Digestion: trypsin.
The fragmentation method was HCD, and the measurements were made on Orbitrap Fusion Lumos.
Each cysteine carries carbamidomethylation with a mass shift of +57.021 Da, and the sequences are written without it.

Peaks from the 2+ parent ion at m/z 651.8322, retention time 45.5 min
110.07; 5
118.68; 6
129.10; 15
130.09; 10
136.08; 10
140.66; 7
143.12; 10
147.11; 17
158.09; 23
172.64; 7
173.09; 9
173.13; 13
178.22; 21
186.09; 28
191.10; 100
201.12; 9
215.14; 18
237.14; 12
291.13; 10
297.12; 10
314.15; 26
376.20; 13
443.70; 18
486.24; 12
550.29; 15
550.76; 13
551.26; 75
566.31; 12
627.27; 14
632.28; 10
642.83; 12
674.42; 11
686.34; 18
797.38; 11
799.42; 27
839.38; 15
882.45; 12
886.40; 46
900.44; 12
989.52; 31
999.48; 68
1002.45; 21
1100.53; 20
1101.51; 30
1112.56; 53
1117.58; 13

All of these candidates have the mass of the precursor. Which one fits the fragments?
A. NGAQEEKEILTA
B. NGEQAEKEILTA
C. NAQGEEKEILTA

The peptide is NAQGEEKEILTA (C). The counts of b and y ions that match are 6 for A, 6 for B and 10 for C.

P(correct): 0.99
Peak identities: y2 (191.10), b9 (999.48), b10 (1112.56), b8 (886.40), y9 (989.52), b2 (186.09), b3 (314.15), a2 (158.09), b8^2 (443.70), int. LT (215.14), y10-H2O^2 (550.29), y10 (1117.58), p-H2O^2 (642.83), y6 (674.42), b3-NH3 (297.12), y2-H2O (173.09)